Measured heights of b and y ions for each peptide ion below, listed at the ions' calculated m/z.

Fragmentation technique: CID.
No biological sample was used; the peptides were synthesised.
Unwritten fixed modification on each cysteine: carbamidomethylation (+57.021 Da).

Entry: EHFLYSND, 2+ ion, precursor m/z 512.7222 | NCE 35
248.088=17.5 y2
267.109=7.5 b2
335.120=45.0 y3
389.182=5.0 b6++
414.177=15.0 b3
446.203=40.0 b7++
448.201=5.0 y7++
498.183=47.5 y4
527.261=37.5 b4
611.267=5.0 y5
690.325=100.0 b5
758.336=10.0 y6
777.357=30.0 b6
891.400=27.5 b7

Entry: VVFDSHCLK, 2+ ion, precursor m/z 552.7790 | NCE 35
199.144=12.6 b2
260.197=3.4 y2
322.663=4.6 y5++
343.169=1.1 b6++
346.213=2.3 b3
380.176=5.7 y6++
420.228=8.0 y3
423.184=4.6 b7++
453.711=100.0 y7++
461.239=3.4 b4
479.726=2.3 b8++
503.245=27.6 y8++
548.271=2.3 b5
557.286=2.3 y4
644.318=14.9 y5
685.330=4.6 b6
759.345=17.2 y6
845.361=4.6 b7
906.414=72.4 y7
958.445=9.2 b8

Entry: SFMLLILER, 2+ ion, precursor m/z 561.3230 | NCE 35
175.119=11.3 y1
235.108=18.3 b2
304.162=56.3 y2
322.211=16.9 y5++
366.148=26.8 b3
378.753=2.8 y6++
417.246=70.4 y3
444.273=18.3 y7++
479.232=49.3 b4
517.807=21.1 y8++
530.330=100.0 y4
592.316=45.1 b5
643.414=69.0 y5
705.400=53.5 b6
756.498=43.7 y6
818.484=46.5 b7
887.538=57.8 y7
947.527=21.1 b8

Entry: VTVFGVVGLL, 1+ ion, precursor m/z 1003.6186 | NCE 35
504.282=2.9 b5
557.366=4.3 y6
603.350=17.4 b6
702.419=21.7 b7
704.434=10.1 y7
759.440=17.4 b8
803.503=4.3 y8
872.524=100.0 b9

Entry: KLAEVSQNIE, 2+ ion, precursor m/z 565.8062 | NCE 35
261.145=8.6 y2
313.223=5.2 b3
375.187=6.9 y3
435.738=17.2 b8++
442.266=20.7 b4
492.280=100.0 b9++
503.246=8.6 y4
541.334=62.1 b5
590.278=32.8 y5
628.366=6.9 b6
689.346=8.6 y6
756.425=10.3 b7
818.389=6.9 y7
870.468=25.9 b8
889.426=3.4 y8
983.552=44.8 b9
1002.510=1.7 y9

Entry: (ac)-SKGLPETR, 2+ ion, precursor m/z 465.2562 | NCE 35
175.119=3.0 y1
251.635=1.0 y4++
258.145=7.0 b2
276.167=77.0 y2
315.166=5.0 b3
400.735=15.0 y7++
405.209=2.0 y3
428.250=18.0 b4
502.262=100.0 y4
525.303=6.0 b5
615.346=10.0 y5
654.346=13.0 b6
672.367=44.0 y6

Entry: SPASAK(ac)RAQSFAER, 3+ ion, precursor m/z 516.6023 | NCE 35
175.119=2.0 y1
185.092=12.0 b2
256.129=12.0 b3
343.161=4.0 b4
369.182=2.0 y6++
370.706=2.0 b7++
375.199=2.0 y3
406.225=5.0 b8++
414.198=2.0 b5
470.254=14.0 b9++
482.752=16.0 y8++
522.267=3.0 y4
567.804=27.0 y9++
584.304=3.0 b6
587.304=1.0 b11++
603.323=23.0 y10++
609.299=14.0 y5
646.839=94.0 y11++
682.357=100.0 y12++
687.344=3.0 b13++
730.884=3.0 y13++
737.358=4.0 y6
808.395=1.0 y7
811.442=1.0 b8

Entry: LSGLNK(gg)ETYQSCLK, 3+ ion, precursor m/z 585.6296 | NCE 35
201.123=15.0 b2
258.145=4.0 b3
260.197=2.0 y2
318.163=4.0 y5++
371.229=9.0 b4
399.694=16.0 y6++
420.228=11.0 y3
428.730=7.0 b7++
450.218=10.0 y7++
479.254=10.0 b8++
485.272=10.0 b5
507.260=44.0 y4
514.740=7.0 y8++
560.785=15.0 b9++
624.815=15.0 b10++
635.318=71.0 y5
668.331=3.0 b11++
692.830=36.0 y10++
727.410=7.0 b6
748.346=6.0 b12++
749.372=12.0 y11++
777.883=100.0 y12++
798.381=28.0 y6
804.888=15.0 b13++
821.399=51.0 y13++
856.452=10.0 b7
899.429=16.0 y7
957.500=7.0 b8
1028.472=3.0 y8
1120.563=2.0 b9

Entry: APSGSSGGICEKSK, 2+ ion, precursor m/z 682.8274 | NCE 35
234.145=7.0 y2
256.129=2.0 b3
313.151=1.0 b4
362.240=2.0 y3
400.183=4.0 b5
439.724=1.0 y8++
487.215=4.0 b6
491.282=8.0 y4
544.236=19.0 b7
555.266=17.0 y11++
566.259=1.0 b12++
598.782=47.0 y12++
601.258=7.0 b8
609.775=9.0 b13++
647.309=67.0 y13++
651.313=100.0 y5
714.342=3.0 b9
764.397=8.0 y6
821.419=8.0 y7
874.372=3.0 b10
878.440=25.0 y8
965.472=16.0 y9
1003.415=12.0 b11
1052.504=5.0 y10
1109.526=10.0 y11
1131.510=11.0 b12
1196.558=17.0 y12
1218.542=6.0 b13

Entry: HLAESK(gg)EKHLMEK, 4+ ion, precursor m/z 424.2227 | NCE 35
147.113=6.0 y1
226.119=1.0 b4++
251.150=23.0 b2
260.644=16.0 y4++
262.483=1.0 y6+++
276.155=5.0 y2
303.819=4.0 b7+++
305.497=1.0 y7+++
322.187=6.0 b3
329.173=19.0 y5++
346.517=5.0 b8+++
386.210=25.0 y8+++
390.704=7.0 b6++
392.204=13.0 b9+++
393.221=29.0 y6++
407.196=22.0 y3
415.220=100.0 y9+++
429.898=3.0 b10+++
451.230=23.0 b4
455.225=5.0 b7++
457.742=11.0 y7++
458.234=5.0 y10+++
473.578=11.0 b11+++
481.914=28.0 y11+++
516.593=23.0 b12+++
519.272=27.0 b8++
520.280=21.0 y4
538.262=9.0 b5
578.811=30.0 y8++
587.802=7.0 b9++
622.327=11.0 y9++
644.344=5.0 b10++
657.339=6.0 y5
686.848=6.0 y10++
709.864=3.0 b11++
722.367=3.0 y11++
909.442=2.0 b7

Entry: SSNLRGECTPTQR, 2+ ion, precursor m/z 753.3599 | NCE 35
289.114=1.0 b3
303.178=1.0 y2
402.198=2.0 b4
501.278=12.0 y4
551.751=1.0 b10++
558.299=11.0 b5
602.326=6.0 y5
609.306=4.0 y10++
615.321=4.0 b6
666.328=5.0 y11++
709.844=3.0 y12++
744.363=100.0 b7
762.356=13.0 y6
891.399=3.0 y7
904.394=5.0 b8
948.420=28.0 y8
1005.442=14.0 b9
1102.495=1.0 b10
1203.542=4.0 b11
1331.601=9.0 b12

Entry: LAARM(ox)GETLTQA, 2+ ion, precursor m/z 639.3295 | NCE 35
218.114=6.0 y2
256.166=1.0 b3
319.161=18.0 y3
412.267=5.0 b4
423.711=5.0 b8++
432.245=5.0 y4
480.253=10.0 b9++
511.750=2.0 y9++
530.776=15.0 b10++
533.293=14.0 y5
547.269=9.0 y10++
559.302=9.0 b5
582.788=37.0 y11++
594.806=100.0 b11++
616.324=9.0 b6
745.366=17.0 b7
846.414=15.0 b8
866.392=2.0 y8
959.498=61.0 b9
1022.494=2.0 y9
1060.546=40.0 b10
1093.531=1.0 y10

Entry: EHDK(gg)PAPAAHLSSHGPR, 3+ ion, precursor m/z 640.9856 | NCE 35
267.109=8.0 b2
272.172=2.0 y2
277.146=1.0 y5++
312.640=2.0 b4++
329.193=7.0 y3
377.204=3.0 y7++
382.136=4.0 b3
396.685=1.0 b6++
445.733=22.0 y8++
466.252=6.0 y4
481.252=10.0 y9++
516.770=5.0 y10++
553.284=15.0 y5
565.297=69.0 y11++
584.778=10.0 b10++
600.815=8.0 y12++
624.274=28.0 b4
640.316=9.0 y6
641.320=5.0 b11++
649.342=100.0 y13++
684.836=6.0 b12++
728.352=2.0 b13++
753.400=26.0 y7
770.411=49.0 y14++
792.363=4.0 b6
825.393=1.0 b15++
827.924=72.0 y15++
889.416=2.0 b7
890.459=9.0 y8
896.453=2.0 y16++
961.496=4.0 y9
1031.490=3.0 b9
1032.533=3.0 y10
1129.586=3.0 y11